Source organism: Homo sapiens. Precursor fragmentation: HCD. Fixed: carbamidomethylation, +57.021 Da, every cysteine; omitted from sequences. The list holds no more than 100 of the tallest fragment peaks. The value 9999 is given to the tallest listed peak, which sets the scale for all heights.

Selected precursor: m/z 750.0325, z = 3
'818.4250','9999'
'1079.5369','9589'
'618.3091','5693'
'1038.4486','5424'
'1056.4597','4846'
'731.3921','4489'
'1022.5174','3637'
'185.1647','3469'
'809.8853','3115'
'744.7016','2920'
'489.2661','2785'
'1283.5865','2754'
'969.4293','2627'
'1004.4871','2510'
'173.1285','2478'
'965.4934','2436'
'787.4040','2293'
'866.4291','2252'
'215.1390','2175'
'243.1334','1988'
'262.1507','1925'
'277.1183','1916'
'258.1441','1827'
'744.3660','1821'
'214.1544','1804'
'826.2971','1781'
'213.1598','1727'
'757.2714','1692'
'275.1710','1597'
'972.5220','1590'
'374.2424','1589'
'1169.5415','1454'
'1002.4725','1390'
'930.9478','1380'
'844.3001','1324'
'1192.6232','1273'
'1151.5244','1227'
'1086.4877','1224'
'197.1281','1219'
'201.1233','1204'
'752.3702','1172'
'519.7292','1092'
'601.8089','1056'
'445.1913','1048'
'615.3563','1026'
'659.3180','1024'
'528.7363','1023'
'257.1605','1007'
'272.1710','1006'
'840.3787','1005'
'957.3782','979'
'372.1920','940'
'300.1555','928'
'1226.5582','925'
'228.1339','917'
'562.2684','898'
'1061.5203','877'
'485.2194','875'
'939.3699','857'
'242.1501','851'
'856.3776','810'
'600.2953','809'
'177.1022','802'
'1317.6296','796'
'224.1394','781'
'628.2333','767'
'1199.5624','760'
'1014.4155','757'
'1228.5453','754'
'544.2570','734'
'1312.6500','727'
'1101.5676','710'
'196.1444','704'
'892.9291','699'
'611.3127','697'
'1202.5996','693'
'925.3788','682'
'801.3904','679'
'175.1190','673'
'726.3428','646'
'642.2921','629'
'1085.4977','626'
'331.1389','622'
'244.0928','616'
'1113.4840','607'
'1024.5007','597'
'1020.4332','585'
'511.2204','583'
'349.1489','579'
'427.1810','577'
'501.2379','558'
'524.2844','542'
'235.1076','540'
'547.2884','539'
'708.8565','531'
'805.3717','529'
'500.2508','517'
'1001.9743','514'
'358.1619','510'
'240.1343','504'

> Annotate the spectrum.
y_7: 818.4250
y_10: 1079.5369
y_5: 618.3091
b_10-H2O: 1038.4486
b_10: 1056.4597
y_6: 731.3921
y_9: 1022.5174
a_2: 185.1647
y_4: 489.2661
b_13: 1283.5865
b_9: 969.4293
SL-CO internal: 173.1285
y_8: 965.4934
IE-CO internal: 215.1390
IE internal: 243.1334
y_2-NH3: 258.1441
b_2: 213.1598
y_2: 275.1710
y_3: 374.2424
b_11: 1169.5415
y_11: 1192.6232
b_11-H2O: 1151.5244
SL internal: 201.1233
b_10-H2O^2: 519.7292
SIED internal: 445.1913
b_10^2: 528.7363
y_2-H2O: 257.1605
b_8: 840.3787
b_12: 1226.5582
VQ internal: 228.1339
y_10-H2O: 1061.5203
b_9^2: 485.2194
y_5-H2O: 600.2953
b_6: 611.3127
y_7-NH3: 801.3904
b_7: 726.3428
b_13^2: 642.2921
NE internal: 244.0928
GGFS internal: 349.1489
b_5: 524.2844
FS internal: 235.1076
IED internal: 358.1619

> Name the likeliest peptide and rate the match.
LVSSHSDNESLGGFSIEDVQK [99%]

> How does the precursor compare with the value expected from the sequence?
We calculate m/z 750.0291, so the error is +4.5 ppm.

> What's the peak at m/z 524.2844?
At m/z 524.2844 the ion is b_5, which denotes the first 5 residues (LVSSH), charge 1+.